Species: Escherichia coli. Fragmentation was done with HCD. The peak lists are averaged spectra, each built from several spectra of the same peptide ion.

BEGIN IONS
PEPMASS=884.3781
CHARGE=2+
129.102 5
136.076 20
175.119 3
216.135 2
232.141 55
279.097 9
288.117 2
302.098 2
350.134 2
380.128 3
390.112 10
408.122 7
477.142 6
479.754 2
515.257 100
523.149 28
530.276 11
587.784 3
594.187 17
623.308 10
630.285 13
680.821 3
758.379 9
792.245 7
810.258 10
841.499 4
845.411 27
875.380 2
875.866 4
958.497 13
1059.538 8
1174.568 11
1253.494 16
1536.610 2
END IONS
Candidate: C[+39.9949]TYDADTLSKDPADGR 99%
Explained intensity: 96% | Bonds covered: 11 of 15 | Organism: Escherichia coli | Order taken from the database: C1-Y3, P12-D14
Peak assignments: immonium Y (136.076); y1 (175.119); internal SK (216.135); y2 (232.141); internal YD (279.097); internal ADT (288.117); internal DAD (302.098); internal YDA (350.134); a3 (380.128); b3-H2O (390.112); b3 (408.122); y9 2+ (479.754); y5 (515.257); b4 (523.149); y10 2+ (530.276); y11 2+ (587.784); b5 (594.187); y12 2+ (623.308); y6 (630.285); y13 2+ (680.821); y7 (758.379); b7-H2O (792.245); b7 (810.258); y8 (845.411); precursor-H2O 2+ (875.380); precursor-NH3 2+ (875.866); y9 (958.497); y10 (1059.538); y11 (1174.568); b11 (1253.494); b14 (1536.610)